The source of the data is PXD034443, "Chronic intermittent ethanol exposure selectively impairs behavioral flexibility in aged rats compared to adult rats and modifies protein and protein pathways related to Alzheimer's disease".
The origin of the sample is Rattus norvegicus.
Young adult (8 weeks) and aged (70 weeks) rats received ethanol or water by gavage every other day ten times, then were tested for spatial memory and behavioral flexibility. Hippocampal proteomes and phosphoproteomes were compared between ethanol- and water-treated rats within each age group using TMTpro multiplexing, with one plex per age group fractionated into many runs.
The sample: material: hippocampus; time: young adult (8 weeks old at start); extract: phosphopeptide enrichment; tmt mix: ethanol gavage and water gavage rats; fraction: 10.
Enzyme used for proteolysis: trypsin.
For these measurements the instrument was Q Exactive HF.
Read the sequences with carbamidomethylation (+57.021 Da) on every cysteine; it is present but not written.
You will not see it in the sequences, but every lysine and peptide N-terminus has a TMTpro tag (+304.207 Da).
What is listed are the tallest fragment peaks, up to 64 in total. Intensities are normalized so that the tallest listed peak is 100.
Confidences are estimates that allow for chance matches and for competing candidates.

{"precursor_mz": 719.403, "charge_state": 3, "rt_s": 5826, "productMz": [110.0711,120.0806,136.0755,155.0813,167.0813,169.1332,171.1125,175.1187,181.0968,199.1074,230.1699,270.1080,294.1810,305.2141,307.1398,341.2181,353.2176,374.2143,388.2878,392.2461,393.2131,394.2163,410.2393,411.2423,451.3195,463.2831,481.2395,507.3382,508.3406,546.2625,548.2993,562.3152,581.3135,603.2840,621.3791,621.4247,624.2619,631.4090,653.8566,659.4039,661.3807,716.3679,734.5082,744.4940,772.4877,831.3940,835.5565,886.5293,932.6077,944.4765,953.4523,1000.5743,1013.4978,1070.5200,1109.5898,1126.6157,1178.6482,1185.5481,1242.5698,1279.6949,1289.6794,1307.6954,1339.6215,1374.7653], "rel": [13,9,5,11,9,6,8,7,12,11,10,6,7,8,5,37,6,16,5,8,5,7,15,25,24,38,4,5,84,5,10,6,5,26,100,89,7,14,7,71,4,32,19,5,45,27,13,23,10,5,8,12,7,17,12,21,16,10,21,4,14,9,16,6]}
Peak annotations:
171.11 → LG internal
181.10 → PT-H2O internal
199.11 → PT internal
305.21 → whole tag
392.25 → b1
451.32 → y1
463.28 → b2
508.34 → y2
621.42 → y3
631.41 → a4
659.40 → b4
734.51 → y4
744.49 → a5
772.49 → b5
835.56 → y5
886.53 → b6
932.61 → y6
1000.57 → b7
1126.62 → b9-H3PO4
Potential peptides:
1. SAPVINNGS[Phospho]PTILGK (99%)
Intensity explained: 46%
Bonds covered: 12 of 14
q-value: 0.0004
Source protein: Metastasis-associated protein MTA1 (Mta1, Q62599)
Position in protein: 568-582
Measured neutral mass: 2155.187 Da